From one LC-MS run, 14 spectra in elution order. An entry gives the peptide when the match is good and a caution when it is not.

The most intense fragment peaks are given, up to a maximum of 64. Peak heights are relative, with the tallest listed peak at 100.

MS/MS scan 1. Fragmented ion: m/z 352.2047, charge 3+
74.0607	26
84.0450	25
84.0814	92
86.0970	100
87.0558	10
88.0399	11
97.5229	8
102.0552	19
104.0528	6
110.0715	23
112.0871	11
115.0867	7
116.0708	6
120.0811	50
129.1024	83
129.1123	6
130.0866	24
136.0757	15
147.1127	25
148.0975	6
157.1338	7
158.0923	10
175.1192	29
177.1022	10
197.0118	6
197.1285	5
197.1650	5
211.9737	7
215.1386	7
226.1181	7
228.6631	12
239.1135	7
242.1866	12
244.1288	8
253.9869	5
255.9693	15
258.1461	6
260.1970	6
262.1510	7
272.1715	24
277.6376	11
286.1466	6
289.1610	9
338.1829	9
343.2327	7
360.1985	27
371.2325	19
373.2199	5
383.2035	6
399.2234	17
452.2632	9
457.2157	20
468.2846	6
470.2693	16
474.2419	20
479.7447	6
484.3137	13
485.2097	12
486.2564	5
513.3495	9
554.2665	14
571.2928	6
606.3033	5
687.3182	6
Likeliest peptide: LKEIPNANR
Confidence: 98%
Molecular formula: C45H79N15O14 | Neutral mass: 1053.592 Da
Assignments: 84.0450 (imm(E-H2O)), 84.0814 (imm(K-NH3)), 86.0970 (imm(L/I)), 87.0558 (imm(N)), 102.0552 (imm(E)), 112.0871 (imm(R-NH3)), 129.1123 (imm(R)), 158.0923 (y1-NH3+), 175.1192 (y1+), 242.1866 (b2+), 277.6376 (y5-NH3++), 289.1610 (y2+), 343.2327 (a3+), 360.1985 (y3+), 371.2325 (b3+), 457.2157 (y4-NH3+), 468.2846 (int(KEIP)), 474.2419 (y4+), 484.3137 (b4+), 554.2665 (y5-NH3+), 571.2928 (y5+)

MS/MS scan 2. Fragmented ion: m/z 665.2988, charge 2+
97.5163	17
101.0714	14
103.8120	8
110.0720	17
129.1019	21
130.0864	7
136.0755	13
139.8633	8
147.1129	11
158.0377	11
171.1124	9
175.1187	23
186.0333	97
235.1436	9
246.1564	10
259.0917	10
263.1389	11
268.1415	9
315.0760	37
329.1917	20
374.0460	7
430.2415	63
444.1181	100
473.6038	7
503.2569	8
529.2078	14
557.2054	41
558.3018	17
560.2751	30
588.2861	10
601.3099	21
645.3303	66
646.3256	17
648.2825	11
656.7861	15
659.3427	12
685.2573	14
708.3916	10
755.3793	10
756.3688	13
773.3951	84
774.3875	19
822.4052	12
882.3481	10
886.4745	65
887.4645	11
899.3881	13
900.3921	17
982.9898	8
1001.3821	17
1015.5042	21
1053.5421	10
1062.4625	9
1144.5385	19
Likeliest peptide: unidentified
Neutral mass: 1328.583 Da

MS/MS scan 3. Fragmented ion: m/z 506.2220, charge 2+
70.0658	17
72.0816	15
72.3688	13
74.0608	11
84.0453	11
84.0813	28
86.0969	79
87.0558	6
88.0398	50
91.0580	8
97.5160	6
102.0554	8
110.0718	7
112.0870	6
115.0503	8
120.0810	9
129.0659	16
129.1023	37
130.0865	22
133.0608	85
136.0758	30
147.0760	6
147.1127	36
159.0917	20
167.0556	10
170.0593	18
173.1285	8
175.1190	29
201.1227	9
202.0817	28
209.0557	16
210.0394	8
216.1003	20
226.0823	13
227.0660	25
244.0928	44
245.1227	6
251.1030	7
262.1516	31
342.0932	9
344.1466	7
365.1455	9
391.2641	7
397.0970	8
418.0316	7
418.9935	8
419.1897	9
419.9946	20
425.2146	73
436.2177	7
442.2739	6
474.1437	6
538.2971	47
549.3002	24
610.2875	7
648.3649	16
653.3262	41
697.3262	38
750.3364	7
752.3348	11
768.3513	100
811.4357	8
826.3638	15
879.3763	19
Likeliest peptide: DQDDIYSR
Confidence: 90%
Molecular formula: C41H62N12O18 | Neutral mass: 1010.429 Da
Assignments: 84.0453 (imm(Q-NH3)), 86.0969 (imm(L/I)), 88.0398 (a1+), 112.0870 (imm(R-NH3)), 136.0758 (imm(Y)), 175.1190 (y1+), 216.1003 (a2+), 226.0823 (b2-H2O+), 227.0660 (b2-NH3+), 244.0928 (b2+), 245.1227 (y2-NH3+), 251.1030 (int(YS)), 262.1516 (y2+), 342.0932 (b3-NH3+), 344.1466 (int(DDI)), 425.2146 (y3+), 474.1437 (b4+), 538.2971 (y4+), 653.3262 (y5+), 750.3364 (y6-H2O+), 768.3513 (y6+), 879.3763 (y7-NH3+)

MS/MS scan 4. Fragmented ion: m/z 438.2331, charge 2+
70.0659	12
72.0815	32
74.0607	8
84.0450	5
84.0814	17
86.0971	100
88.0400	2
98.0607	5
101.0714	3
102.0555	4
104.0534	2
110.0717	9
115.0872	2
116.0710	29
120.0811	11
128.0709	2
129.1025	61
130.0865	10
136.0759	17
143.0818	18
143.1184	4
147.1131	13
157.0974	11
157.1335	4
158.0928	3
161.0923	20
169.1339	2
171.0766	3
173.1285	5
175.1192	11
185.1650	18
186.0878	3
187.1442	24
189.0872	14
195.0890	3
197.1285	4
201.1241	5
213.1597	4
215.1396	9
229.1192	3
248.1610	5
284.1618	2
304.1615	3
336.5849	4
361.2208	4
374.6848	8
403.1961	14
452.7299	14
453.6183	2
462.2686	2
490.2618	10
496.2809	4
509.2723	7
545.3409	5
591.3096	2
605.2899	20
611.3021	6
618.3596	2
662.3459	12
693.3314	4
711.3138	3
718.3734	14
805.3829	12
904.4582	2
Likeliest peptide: GVIDESVR picked at isotope +1
Confidence: 35%
Could also be: KAGLDSER (15%)
Different peptides fit this precursor.
Neutral mass: 874.452 Da (M+1 peak)
Assignments (top candidate): 72.0815 (imm(V)), 84.0450 (imm(E-H2O)), 86.0971 (imm(L/I)), 88.0400 (imm(D)), 102.0555 (imm(E)), 129.1025 (a2+), 157.0974 (b2+), 158.0928 (y1-NH3+), 175.1192 (y1+), 361.2208 (y3+), 490.2618 (y4+), 605.2899 (y5+), 718.3734 (y6+)

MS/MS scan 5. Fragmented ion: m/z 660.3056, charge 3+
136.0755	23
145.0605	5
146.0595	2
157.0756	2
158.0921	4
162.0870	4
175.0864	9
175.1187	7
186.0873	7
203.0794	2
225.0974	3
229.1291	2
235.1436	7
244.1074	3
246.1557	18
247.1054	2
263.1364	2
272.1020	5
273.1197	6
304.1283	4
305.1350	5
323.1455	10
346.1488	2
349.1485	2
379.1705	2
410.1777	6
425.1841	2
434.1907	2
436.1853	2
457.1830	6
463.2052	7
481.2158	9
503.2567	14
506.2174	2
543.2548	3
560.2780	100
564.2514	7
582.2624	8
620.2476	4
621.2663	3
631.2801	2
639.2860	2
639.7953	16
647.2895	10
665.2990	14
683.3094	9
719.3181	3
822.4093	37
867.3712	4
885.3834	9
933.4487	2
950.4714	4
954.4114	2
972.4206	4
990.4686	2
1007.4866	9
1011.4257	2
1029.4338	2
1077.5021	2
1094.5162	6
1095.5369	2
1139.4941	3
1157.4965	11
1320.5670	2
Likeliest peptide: unassigned
Neutral mass: 1977.895 Da

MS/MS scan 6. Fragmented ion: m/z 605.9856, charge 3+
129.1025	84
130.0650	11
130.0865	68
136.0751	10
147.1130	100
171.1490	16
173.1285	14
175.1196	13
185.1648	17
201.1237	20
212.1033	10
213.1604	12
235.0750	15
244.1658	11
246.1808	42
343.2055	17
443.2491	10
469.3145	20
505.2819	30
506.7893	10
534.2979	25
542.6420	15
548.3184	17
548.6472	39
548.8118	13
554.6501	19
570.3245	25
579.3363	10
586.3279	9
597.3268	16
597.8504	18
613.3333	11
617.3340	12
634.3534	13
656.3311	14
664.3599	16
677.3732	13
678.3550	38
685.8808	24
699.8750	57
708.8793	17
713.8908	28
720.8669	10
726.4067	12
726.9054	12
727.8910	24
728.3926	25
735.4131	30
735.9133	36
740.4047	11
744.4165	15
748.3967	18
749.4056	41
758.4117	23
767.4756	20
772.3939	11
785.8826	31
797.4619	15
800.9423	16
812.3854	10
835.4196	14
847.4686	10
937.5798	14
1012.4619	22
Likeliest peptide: unassigned
Neutral mass: 1814.935 Da

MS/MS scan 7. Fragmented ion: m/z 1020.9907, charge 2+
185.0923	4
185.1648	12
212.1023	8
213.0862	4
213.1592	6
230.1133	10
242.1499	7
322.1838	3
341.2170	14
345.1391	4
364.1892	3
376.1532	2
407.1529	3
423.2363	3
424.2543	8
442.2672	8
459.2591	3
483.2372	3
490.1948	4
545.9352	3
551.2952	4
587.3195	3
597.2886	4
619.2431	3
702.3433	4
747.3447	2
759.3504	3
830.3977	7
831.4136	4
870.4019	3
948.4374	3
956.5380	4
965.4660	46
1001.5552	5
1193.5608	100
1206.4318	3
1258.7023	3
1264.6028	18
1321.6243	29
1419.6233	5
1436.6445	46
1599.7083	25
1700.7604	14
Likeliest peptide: no confident match
Neutral mass: 2039.967 Da

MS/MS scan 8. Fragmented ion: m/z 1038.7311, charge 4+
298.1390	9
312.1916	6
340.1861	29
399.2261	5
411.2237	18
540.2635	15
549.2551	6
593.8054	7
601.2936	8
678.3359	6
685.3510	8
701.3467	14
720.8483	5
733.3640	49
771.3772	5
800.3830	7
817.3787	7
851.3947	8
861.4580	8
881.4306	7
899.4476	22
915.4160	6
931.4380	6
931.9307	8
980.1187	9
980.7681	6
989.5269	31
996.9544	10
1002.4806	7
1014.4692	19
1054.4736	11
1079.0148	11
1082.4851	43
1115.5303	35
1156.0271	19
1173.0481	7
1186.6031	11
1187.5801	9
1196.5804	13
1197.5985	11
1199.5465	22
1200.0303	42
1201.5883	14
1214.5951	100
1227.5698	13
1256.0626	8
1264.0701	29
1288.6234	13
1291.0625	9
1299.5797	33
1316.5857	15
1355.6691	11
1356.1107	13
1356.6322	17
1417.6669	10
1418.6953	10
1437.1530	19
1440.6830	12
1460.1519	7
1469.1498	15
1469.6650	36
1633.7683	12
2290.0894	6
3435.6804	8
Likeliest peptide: unidentified
Neutral mass: 4150.895 Da

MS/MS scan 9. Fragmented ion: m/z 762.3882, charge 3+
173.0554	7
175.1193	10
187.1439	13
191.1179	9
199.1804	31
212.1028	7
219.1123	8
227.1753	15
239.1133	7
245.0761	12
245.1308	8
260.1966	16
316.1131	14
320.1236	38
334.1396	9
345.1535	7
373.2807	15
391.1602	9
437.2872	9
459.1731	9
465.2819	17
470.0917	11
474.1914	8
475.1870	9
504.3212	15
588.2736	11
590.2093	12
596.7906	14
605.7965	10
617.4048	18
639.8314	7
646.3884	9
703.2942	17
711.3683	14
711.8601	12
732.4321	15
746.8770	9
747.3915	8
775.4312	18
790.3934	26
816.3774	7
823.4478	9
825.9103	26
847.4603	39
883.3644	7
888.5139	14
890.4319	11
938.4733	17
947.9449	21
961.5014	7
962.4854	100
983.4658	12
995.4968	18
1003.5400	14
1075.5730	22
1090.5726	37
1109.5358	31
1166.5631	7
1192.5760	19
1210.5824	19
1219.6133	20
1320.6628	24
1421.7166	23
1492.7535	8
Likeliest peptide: no reliable match
Neutral mass: 2284.143 Da
A peptide near this m/z would explain some peaks: GDFADEASATTESDIEETLKR/3 at m/z 762.35, with 173.0554 (b2+), 175.1193 (y1+), 320.1236 (b3+), 391.1602 (b4+), 646.3884 (y5+), 775.4312 (y6+), 888.5139 (y7+), 1003.5400 (y8+), 1090.5726 (y9+), 1219.6133 (y10+), 1320.6628 (y11+), 1421.7166 (y12+), 1492.7535 (y13+)

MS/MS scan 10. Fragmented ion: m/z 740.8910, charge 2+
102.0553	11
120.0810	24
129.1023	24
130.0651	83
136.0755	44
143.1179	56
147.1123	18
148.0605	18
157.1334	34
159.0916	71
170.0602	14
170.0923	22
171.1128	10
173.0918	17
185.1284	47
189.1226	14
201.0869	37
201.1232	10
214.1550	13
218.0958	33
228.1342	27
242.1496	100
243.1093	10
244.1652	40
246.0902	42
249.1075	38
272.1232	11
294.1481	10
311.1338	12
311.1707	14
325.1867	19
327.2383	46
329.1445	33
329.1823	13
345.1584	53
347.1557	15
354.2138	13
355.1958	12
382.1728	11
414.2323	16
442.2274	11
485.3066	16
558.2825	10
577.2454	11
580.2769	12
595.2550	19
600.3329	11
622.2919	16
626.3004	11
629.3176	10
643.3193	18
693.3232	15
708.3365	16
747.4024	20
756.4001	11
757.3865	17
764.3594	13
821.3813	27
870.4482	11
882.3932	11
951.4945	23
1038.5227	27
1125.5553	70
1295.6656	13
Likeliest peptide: unassigned
Neutral mass: 1479.767 Da

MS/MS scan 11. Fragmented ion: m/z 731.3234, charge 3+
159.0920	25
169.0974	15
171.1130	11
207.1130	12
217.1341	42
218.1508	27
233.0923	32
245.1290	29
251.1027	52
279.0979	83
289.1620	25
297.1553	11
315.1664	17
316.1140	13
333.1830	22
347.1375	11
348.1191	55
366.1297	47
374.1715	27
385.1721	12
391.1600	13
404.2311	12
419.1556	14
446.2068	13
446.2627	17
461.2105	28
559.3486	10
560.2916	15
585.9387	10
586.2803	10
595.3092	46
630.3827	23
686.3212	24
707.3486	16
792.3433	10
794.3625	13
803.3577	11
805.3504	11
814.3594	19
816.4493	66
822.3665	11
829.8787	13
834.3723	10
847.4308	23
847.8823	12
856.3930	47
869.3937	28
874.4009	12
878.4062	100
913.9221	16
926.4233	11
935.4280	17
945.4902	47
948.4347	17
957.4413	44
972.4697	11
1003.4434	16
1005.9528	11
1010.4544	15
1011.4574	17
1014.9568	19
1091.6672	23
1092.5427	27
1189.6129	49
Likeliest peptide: none found
Neutral mass: 2190.948 Da

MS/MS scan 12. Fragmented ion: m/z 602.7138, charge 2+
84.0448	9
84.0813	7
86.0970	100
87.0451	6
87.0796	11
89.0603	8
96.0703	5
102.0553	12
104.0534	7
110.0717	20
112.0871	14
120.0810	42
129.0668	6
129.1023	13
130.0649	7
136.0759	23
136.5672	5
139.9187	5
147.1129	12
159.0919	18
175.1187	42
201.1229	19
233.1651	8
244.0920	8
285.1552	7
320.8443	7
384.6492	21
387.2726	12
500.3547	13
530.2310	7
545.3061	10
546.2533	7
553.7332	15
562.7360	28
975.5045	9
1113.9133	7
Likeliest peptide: no confident match
Neutral mass: 1203.413 Da

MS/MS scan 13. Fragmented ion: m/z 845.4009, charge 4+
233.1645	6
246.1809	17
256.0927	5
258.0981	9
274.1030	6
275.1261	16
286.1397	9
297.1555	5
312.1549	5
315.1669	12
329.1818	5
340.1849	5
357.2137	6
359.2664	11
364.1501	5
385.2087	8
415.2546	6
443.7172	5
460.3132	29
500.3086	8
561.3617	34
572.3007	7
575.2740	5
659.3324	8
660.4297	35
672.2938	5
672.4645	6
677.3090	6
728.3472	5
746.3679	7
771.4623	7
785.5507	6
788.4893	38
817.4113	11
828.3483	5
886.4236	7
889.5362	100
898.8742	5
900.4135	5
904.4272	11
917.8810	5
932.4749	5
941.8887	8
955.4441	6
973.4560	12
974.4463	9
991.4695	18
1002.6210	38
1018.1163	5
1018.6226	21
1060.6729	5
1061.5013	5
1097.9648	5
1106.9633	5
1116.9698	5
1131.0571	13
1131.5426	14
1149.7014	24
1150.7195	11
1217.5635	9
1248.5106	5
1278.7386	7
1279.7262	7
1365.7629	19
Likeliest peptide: no confident match
Neutral mass: 3377.574 Da

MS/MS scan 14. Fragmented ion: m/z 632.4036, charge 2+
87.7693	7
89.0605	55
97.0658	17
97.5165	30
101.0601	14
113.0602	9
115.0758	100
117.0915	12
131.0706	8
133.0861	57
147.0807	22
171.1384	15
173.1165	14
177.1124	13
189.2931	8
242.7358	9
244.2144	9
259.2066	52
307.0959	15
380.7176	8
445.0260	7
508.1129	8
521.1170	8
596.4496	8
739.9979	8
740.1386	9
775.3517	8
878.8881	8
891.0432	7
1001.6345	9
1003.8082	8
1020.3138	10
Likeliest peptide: no peptide assigned
Neutral mass: 1262.793 Da

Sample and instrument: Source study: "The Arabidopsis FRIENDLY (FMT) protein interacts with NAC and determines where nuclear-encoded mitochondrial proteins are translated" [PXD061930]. Sample species: Arabidopsis thaliana. The study asks which proteins are near the Arabidopsis FRIENDLY (FMT) protein during translation, using TurboID proximity labelling. Seedlings expressing Turbo-FMT or the Turbo-YFP control were labelled with biotin, with or without prior cycloheximide to block translation. Biotinylated proteins were purified and identified by LC-MS/MS. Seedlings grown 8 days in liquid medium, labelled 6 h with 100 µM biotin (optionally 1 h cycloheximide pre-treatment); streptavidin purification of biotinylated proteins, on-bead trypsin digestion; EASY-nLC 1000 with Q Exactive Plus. Sample conditions: material: seedlings; time: 8 days growth, 6 h biotin labelling; medium: liquid medium; extract: streptavidin-purified biotinylated proteins, on-bead trypsin digest. The digest was prepared with trypsin. Measured on Q Exactive Plus.